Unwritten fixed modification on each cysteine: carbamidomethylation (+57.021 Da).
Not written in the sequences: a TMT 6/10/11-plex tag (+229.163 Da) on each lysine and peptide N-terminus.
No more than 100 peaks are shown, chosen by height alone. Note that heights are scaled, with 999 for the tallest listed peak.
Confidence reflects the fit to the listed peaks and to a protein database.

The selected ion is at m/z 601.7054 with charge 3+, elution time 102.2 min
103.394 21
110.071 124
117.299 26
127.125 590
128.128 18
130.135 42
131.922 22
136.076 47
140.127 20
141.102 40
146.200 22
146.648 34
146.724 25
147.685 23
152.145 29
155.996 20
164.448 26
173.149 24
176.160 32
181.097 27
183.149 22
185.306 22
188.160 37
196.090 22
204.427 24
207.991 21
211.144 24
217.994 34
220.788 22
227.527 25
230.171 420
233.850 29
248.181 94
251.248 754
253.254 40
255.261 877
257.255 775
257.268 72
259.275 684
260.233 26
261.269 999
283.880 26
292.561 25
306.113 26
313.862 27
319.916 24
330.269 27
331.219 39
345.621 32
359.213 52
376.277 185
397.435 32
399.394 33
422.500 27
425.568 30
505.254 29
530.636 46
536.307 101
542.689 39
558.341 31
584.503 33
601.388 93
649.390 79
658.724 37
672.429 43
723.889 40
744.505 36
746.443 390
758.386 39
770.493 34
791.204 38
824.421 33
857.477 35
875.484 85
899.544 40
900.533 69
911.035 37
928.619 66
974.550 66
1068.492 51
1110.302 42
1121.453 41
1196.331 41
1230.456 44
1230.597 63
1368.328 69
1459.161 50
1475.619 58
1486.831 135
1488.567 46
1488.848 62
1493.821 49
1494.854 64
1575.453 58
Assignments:
127.13 tag reporter
230.17 tag ion
746.44 y4
376.28 y1
536.31 y2
875.48 y5
649.39 y3
974.55 y6
928.62 b4
359.21 b1
130.14 tag reporter
331.22 a1
857.48 y5-H2O
128.13 tag reporter
Possible sequences:
* EKLVEPLCK	90%
Modified residues: only the fixed ones
Chemical formula: C73[13C]12H146N15[15N]3O21S
Calculated monoisotopic mass: 1802.0944 Da
Mass error: -0.0 ppm
Intensity explained: 23%
Bonds covered: 7 of 8
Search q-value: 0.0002
From protein: Collagen, type VI, alpha (MGAL_10B022863, A0A8B6H779)
Taxon: Mytilus galloprovincialis
Observed mass: 1802.094 Da
Stretches of unproven order: K2-L3

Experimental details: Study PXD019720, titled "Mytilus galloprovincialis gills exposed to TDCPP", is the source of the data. The sample derives from Mytilus galloprovincialis. The proteins had been digested by trypsin. Spectra were acquired on LTQ Orbitrap Elite.